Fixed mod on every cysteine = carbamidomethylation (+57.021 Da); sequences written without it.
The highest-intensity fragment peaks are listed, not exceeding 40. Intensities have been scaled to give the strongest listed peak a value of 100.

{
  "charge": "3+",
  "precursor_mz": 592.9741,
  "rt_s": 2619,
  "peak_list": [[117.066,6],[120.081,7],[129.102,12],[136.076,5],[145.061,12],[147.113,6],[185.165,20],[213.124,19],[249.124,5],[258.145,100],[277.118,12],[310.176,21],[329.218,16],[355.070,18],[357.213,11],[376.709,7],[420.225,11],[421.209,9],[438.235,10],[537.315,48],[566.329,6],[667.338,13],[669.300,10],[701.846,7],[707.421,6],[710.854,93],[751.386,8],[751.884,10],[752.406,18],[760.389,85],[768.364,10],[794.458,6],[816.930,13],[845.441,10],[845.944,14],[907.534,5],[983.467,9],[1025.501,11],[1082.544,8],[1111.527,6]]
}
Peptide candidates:
1. SGLVSFYRDWKQYK (prob. 0.99)
Theoretical neutral mass: 1775.8995 Da
Bond coverage: 10 of 13
Protein's organism: Homo sapiens
Neutral mass: 1775.900 Da
Residues whose order the peaks leave open: F6-D9
Marked peaks:
147.113 → y1
310.176 → y2
438.235 → y3
566.329 → y4
752.406 → y5
376.709 → y5^2
667.338 → y9^2
710.854 → y10^2
760.389 → y11^2
816.930 → y12^2
845.441 → y13^2
145.061 → b2
258.145 → b3
357.213 → b4
1025.501 → b9
129.102 → y1-18
420.225 → y3-18
421.209 → y3-17
701.846 → y10-18^2
751.386 → y11-18^2
117.066 → a2
329.218 → a4
120.081 → immonium F
136.076 → immonium Y
751.884 → y11-18^2 M+1
845.944 → y13^2 M+1

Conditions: The biological source of the sample is Homo sapiens. Proteins were proteolysed with trypsin. Fragmentation | HCD.